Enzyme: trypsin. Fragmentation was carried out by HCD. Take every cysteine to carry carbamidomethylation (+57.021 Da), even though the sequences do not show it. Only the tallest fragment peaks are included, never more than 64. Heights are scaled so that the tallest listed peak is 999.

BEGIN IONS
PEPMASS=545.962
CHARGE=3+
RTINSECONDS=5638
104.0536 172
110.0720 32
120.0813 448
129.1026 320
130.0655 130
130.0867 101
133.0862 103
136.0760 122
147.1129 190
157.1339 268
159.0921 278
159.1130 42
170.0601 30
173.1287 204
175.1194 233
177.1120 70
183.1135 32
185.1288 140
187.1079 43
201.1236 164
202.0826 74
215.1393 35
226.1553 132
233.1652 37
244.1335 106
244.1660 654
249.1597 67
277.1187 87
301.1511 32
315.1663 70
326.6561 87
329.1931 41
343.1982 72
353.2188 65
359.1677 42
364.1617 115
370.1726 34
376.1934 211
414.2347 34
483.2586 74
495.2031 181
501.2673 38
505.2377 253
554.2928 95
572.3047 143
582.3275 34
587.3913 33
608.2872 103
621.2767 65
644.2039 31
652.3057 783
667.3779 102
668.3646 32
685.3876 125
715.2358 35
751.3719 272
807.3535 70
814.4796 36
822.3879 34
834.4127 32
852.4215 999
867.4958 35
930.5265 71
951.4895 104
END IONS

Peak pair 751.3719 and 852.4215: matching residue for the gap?
A residue mass of 101.0477, that of threonine (T), matches the observed gap of 101.0496.

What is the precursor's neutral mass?
It is 1634.864 Da, since (m/z − 1.00728) × 3 gives that value.

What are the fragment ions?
{"Imm-F": 120.08, "a2": 157.13, "int SV-28": 159.11, "int VT-28": 173.13, "y1": 175.12, "int VT-18": 183.11, "b2": 185.13, "int SV": 187.11, "int VT": 201.12, "int SN": 202.08, "a3": 244.17, "int FE": 277.12, "int VSN": 301.15, "int SNL": 315.17, "y5^2": 326.66, "b4-18": 353.22, "y3-17": 359.17, "y3": 376.19, "int VSNL": 414.23, "y4": 505.24, "b6-18": 554.29, "b6": 572.30, "y5": 652.31, "b7-18": 667.38, "b7-17": 668.36, "b7": 685.39, "y6": 751.37, "y7-18": 834.41, "y7": 852.42, "b9-18": 867.50, "y8": 951.49}

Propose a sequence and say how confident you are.
LASVSNLVTVFENSR
Confidence: very strong, 99%
Close rivals: none

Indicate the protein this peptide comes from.
FYVE, RhoGEF and PH domain-containing protein 2 (FGD2, Q7Z6J4), residues 9 to 23.